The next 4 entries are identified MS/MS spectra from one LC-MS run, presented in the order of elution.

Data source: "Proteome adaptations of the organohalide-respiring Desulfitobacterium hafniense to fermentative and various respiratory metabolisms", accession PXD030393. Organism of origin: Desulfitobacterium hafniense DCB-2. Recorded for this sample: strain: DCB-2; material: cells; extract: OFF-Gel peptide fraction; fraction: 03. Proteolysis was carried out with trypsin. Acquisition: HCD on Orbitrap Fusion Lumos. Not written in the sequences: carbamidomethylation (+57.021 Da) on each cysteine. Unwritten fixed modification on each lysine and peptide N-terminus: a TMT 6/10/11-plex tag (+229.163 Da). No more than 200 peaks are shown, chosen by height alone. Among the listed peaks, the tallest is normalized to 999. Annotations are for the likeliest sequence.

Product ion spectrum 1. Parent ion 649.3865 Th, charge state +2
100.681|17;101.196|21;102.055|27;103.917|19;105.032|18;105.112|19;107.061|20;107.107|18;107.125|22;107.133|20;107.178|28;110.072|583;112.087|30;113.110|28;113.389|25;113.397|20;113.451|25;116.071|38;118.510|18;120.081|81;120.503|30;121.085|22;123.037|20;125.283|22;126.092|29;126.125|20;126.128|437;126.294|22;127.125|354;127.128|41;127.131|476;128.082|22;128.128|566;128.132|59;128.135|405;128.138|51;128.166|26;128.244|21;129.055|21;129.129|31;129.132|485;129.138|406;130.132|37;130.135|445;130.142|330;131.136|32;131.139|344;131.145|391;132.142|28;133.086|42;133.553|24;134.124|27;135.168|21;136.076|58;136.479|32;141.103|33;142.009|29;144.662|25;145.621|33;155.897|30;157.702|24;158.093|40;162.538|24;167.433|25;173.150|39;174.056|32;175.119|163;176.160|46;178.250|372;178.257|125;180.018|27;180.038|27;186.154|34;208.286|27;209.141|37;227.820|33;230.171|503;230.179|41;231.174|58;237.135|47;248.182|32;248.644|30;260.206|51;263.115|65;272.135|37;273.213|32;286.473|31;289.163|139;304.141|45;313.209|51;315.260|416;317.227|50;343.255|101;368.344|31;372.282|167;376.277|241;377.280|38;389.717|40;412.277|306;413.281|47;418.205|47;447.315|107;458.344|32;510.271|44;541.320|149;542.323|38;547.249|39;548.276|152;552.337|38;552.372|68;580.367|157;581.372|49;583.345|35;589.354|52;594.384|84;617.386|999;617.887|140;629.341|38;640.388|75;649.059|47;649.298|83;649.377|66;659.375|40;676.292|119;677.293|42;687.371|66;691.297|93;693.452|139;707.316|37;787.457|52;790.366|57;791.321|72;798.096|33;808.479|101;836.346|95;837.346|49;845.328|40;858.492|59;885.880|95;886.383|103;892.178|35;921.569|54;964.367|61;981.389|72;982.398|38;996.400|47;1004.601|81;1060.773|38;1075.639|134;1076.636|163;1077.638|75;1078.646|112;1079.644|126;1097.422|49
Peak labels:
120.081: Imm-F
121.085: Imm-F isotope
126.125: tag reporter
126.128: tag reporter
127.125: tag reporter
127.128: tag reporter
127.131: tag reporter
128.128: tag reporter
128.132: tag reporter
128.135: tag reporter
128.138: tag reporter
129.129: tag reporter
129.132: tag reporter
129.138: tag reporter
130.132: tag reporter
130.135: tag reporter
130.142: tag reporter
131.136: tag reporter
131.139: tag reporter
131.145: tag reporter
132.142: tag reporter isotope
230.171: whole tag
231.174: whole tag isotope
376.277: y1+
377.280: y1+ isotope
447.315: y2+
541.320: b3-CH4SO+
542.323: b3-CH4SO+ isotope
594.384: y3+
617.386: parent-CH4SO++
617.887: parent-CH4SO++ isotope
640.388: b4-CH4SO+
693.452: y4+
787.457: b5-CH4SO+
808.479: y5+
858.492: b6-CH4SO+
921.569: y6+
Peptide: M(ox)IDVFAK
Confidence in the match: good
Measured neutral mass: 1296.758 Da
Order not fixed by the main ion series: none

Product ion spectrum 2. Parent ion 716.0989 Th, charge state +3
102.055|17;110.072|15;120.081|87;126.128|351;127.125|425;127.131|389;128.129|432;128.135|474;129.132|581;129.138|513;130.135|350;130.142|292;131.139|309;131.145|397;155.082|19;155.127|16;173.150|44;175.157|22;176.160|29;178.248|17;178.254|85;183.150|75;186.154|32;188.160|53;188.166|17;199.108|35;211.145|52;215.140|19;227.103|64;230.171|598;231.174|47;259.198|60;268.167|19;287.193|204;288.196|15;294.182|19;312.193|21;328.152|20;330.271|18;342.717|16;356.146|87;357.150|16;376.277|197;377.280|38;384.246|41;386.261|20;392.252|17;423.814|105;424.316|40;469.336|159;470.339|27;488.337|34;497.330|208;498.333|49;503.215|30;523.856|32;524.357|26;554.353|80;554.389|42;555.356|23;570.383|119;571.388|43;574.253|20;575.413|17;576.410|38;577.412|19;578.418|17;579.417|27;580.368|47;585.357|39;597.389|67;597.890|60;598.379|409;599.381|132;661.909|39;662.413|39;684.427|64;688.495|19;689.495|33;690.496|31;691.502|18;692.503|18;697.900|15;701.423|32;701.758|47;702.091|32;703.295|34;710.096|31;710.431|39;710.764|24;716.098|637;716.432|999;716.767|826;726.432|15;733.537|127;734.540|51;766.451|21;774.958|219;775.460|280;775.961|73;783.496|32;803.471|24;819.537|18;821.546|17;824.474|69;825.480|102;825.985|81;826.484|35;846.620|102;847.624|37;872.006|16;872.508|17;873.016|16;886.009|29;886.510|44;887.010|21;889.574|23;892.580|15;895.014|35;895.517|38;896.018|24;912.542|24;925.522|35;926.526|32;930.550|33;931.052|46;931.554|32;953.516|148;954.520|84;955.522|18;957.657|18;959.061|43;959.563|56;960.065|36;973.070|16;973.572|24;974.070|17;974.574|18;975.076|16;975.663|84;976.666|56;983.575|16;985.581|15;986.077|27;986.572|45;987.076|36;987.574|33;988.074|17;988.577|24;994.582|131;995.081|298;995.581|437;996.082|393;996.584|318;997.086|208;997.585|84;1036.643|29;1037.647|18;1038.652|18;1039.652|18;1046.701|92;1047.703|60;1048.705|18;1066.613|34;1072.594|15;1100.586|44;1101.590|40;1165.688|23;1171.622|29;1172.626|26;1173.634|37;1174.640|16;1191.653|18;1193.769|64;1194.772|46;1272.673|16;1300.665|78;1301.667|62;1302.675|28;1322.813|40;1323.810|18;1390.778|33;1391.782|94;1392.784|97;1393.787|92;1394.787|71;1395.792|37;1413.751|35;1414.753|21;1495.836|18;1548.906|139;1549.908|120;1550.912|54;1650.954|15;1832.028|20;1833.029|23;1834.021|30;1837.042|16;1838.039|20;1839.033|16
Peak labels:
102.055: Imm-E
120.081: Imm-F
126.128: tag reporter
127.125: tag reporter
127.131: tag reporter
128.129: tag reporter
128.135: tag reporter
129.132: tag reporter
129.138: tag reporter
130.135: tag reporter
130.142: tag reporter
131.139: tag reporter
131.145: tag reporter
183.150: internal PL-CO
199.108: internal TP
211.145: internal PL
215.140: internal LT
227.103: internal PE
230.171: whole tag
231.174: whole tag isotope
259.198: a1+
287.193: b1+
288.196: b1+ isotope
294.182: internal PLT-H2O
312.193: internal PLT
328.152: internal TPE
356.146: internal PEE
357.150: internal PEE isotope
376.277: y1+
377.280: y1+ isotope
384.246: b2+
423.814: y3++
424.316: y3++ isotope
469.336: a3+
470.339: a3+ isotope
488.337: y4++
497.330: b3+
498.333: b3+ isotope
503.215: internal PEEF
523.856: y5++
524.357: y5++ isotope
570.383: a4+
571.388: a4+ isotope
574.253: internal PEEFA
580.368: b4-H2O+
597.389: y6++
597.890: y6++ isotope
598.379: b4+
599.381: b4+ isotope
661.909: y7++
662.413: y7++ isotope
703.295: internal PEEFAE
710.096: parent-H2O+++
710.431: parent-H2O+++ isotope
710.764: parent-H2O+++ 2nd isotope
716.098: parent+++
716.432: parent+++ isotope
716.767: parent+++ 2nd isotope
726.432: y8++
733.537: y2+
734.540: y2+ isotope
766.451: y9-NH3++
774.958: y9++
775.460: y9++ isotope
775.961: y9++ 2nd isotope
824.474: b6+
825.480: y10++
825.985: y10++ isotope
826.484: y10++ 2nd isotope
846.620: y3+
847.624: y3+ isotope
886.009: b12++
886.510: b12++ isotope
887.010: b12++ 2nd isotope
925.522: a7+
926.526: a7+ isotope
930.550: y12++
931.052: y12++ isotope
931.554: y12++ 2nd isotope
953.516: b7+
954.520: b7+ isotope
955.522: b7+ 2nd isotope
957.657: y4-H2O+
975.663: y4+
976.666: y4+ isotope
1046.701: y5+
1047.703: y5+ isotope
1048.705: y5+ 2nd isotope
1072.594: a8+
1100.586: b8+
1101.590: b8+ isotope
1171.622: b9+
1172.626: b9+ isotope
1173.634: b9+ 2nd isotope
1174.640: b9+ 3rd isotope
1193.769: y6+
1194.772: y6+ isotope
1272.673: a10+
1300.665: b10+
1301.667: b10+ isotope
1302.675: b10+ 2nd isotope
1322.813: y7+
1323.810: y7+ isotope
1413.751: b11+
1414.753: b11+ isotope
1548.906: y9+
1549.908: y9+ isotope
1550.912: y9+ 2nd isotope
Peptide: GPLTPEEFAEIKK
Confidence in the match: firm
Measured neutral mass: 2145.275 Da
Order not fixed by the main ion series: none

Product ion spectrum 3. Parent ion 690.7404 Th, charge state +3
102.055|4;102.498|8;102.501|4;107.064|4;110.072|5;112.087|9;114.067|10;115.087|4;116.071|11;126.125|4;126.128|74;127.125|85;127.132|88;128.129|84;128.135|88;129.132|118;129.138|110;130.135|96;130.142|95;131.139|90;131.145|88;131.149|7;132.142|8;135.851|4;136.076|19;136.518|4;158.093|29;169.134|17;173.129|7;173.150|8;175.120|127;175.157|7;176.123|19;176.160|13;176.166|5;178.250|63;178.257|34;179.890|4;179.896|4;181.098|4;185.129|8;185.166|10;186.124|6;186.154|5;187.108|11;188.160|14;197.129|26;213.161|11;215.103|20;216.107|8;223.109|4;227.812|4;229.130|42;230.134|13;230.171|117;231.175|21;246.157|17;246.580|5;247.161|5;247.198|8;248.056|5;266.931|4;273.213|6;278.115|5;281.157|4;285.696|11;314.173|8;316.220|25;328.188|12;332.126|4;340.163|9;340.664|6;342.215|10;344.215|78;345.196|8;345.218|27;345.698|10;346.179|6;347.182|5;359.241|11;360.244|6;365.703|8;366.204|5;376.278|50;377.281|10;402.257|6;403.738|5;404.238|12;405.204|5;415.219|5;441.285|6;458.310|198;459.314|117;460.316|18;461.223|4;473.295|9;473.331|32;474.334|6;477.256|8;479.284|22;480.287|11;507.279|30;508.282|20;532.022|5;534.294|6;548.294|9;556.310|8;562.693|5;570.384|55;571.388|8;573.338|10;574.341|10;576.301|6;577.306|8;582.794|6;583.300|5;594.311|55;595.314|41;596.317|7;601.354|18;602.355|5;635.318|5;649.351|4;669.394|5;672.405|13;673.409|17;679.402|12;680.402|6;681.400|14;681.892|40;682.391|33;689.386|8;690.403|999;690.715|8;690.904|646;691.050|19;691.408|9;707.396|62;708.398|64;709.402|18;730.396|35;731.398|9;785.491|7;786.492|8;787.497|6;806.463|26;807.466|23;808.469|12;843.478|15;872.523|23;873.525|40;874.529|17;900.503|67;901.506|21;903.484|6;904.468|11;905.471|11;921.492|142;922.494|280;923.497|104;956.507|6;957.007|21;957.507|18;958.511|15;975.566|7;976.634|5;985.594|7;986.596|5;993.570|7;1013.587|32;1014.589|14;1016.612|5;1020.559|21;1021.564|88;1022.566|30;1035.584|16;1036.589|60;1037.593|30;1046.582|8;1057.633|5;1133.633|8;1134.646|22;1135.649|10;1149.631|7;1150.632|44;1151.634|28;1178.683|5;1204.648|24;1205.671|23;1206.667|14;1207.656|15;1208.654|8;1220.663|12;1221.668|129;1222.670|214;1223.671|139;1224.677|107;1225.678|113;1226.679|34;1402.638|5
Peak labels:
102.055: Imm-E
126.125: tag reporter
126.128: tag reporter
127.125: tag reporter
127.132: tag reporter
128.129: tag reporter
128.135: tag reporter
129.132: tag reporter
129.138: tag reporter
130.135: tag reporter
130.142: tag reporter
131.139: tag reporter
131.145: tag reporter
131.149: tag reporter
132.142: tag reporter isotope
136.076: Imm-Y
230.171: whole tag
231.175: whole tag isotope
285.696: y3++
376.278: y1+
377.281: y1+ isotope
402.257: b2+
473.295: b3+
473.331: y2+
474.334: y2+ isotope
570.384: y3+
571.388: y3+ isotope
601.354: b4+
602.355: b4+ isotope
730.396: b5+
731.398: b5+ isotope
843.478: b6+
900.503: b7+
901.506: b7+ isotope
985.594: a8+
986.596: a8+ isotope
1013.587: b8+
1014.589: b8+ isotope
1057.633: y7+
Peptide: TAAQELGLPVYQPPK
Confidence in the match: good
Measured neutral mass: 2069.199 Da
Order not fixed by the main ion series: T1-A2, P9-Q12
Probable co-eluting peptide: NYSIVDVIAR [z=2] - y1+ 175.120, y2+ 246.157, y3+ 359.241, y4+ 458.310, b2+ 507.279, y5+ 573.338, b3+ 594.311, y6+ 672.405, b4+ 707.396, y7+ 785.491, b5+ 806.463, y8+ 872.523, b6+ 921.492, b7+ 1020.559, y9+ 1035.584

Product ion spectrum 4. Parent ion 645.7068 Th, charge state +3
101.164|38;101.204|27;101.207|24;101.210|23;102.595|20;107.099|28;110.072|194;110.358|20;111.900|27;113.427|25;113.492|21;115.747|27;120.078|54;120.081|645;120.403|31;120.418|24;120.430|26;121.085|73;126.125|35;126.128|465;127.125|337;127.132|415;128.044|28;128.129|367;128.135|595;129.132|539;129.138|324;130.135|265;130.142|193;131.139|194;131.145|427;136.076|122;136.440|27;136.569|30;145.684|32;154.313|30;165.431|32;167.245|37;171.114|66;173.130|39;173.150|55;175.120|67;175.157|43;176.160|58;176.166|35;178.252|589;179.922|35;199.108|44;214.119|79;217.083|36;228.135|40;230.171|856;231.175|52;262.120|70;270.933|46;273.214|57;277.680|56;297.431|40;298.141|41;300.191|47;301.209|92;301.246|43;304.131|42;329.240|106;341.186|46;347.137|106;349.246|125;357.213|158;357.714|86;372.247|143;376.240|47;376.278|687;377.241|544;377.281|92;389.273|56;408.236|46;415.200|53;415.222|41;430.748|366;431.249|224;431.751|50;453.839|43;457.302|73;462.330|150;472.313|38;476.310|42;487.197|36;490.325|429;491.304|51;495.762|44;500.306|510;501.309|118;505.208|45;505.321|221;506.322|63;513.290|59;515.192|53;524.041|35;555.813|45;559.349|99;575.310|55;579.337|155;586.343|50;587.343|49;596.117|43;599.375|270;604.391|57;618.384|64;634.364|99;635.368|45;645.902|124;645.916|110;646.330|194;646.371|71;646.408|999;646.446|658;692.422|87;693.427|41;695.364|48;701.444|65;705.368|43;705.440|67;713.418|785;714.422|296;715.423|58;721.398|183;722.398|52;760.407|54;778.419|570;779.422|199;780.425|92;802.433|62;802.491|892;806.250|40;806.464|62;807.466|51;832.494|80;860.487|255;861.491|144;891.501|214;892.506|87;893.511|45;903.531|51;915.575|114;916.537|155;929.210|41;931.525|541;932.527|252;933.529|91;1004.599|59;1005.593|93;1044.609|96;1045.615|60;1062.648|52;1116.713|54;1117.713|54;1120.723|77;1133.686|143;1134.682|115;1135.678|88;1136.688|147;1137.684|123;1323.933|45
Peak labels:
120.081: Imm-F
126.125: tag reporter
126.128: tag reporter
127.125: tag reporter
127.132: tag reporter
128.129: tag reporter
128.135: tag reporter
129.132: tag reporter
129.138: tag reporter
130.135: tag reporter
130.142: tag reporter
131.139: tag reporter
131.145: tag reporter
230.171: whole tag
231.175: whole tag isotope
273.214: a1+
301.209: b1+
372.247: b2+
376.278: y1+
377.281: y1+ isotope
472.313: a3+
500.306: b3+
501.309: b3+ isotope
505.321: y2+
506.322: y2+ isotope
599.375: b4+
634.364: y3+
635.368: y3+ isotope
713.418: b5+
714.422: b5+ isotope
715.423: b5+ 2nd isotope
721.398: y4+
722.398: y4+ isotope
760.407: y5-H2O+
778.419: y5+
779.422: y5+ isotope
780.425: y5+ 2nd isotope
832.494: a6+
860.487: b6+
861.491: b6+ isotope
891.501: y6+
892.506: y6+ isotope
893.511: y6+ 2nd isotope
903.531: a7+
931.525: b7+
932.527: b7+ isotope
933.529: b7+ 2nd isotope
1044.609: b8+
1045.615: b8+ isotope
Peptide: AAQVNFAILGSEEK
Confidence in the match: firm
Measured neutral mass: 1934.099 Da
Order not fixed by the main ion series: none